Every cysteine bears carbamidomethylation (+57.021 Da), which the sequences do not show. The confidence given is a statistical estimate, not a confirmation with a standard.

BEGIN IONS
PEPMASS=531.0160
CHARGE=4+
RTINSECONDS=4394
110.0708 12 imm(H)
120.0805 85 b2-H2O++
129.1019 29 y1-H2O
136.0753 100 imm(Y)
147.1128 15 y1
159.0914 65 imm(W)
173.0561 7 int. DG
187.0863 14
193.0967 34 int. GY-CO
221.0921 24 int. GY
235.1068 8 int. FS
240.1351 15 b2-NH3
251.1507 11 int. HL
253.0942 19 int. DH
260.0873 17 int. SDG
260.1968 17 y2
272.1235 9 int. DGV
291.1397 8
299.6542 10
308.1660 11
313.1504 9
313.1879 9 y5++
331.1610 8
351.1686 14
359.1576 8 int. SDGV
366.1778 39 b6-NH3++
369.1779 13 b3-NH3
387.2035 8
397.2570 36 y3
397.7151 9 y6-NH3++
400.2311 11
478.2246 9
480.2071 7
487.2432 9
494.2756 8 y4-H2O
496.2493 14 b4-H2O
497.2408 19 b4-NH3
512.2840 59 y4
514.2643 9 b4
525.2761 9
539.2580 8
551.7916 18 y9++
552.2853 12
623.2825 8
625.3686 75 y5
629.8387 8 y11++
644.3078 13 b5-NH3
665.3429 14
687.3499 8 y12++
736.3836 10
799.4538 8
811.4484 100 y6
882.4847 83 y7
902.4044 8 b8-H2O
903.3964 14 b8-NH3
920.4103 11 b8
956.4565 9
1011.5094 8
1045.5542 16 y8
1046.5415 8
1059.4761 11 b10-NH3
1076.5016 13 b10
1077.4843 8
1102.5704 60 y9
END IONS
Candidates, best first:
#1 QKEQFSDGVGYAWIDHLK	confident, 99%
PTMs: none
Share of listed intensity explained: 84%
Protein: asparagine synthase (glutamine-hydrolyzing) (TGME49_253430, A0A125YQ68)
Residues: 480-497
Protein's organism: Toxoplasma gondii
Neutral mass: 2120.035 Da

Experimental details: Sample source (organism): Toxoplasma gondii ME49. Recorded for this sample: strain: ME49; extract: in-gel tryptic digest. Proteolysis was carried out with trypsin. Tandem mass spectra were obtained on Orbitrap Eclipse.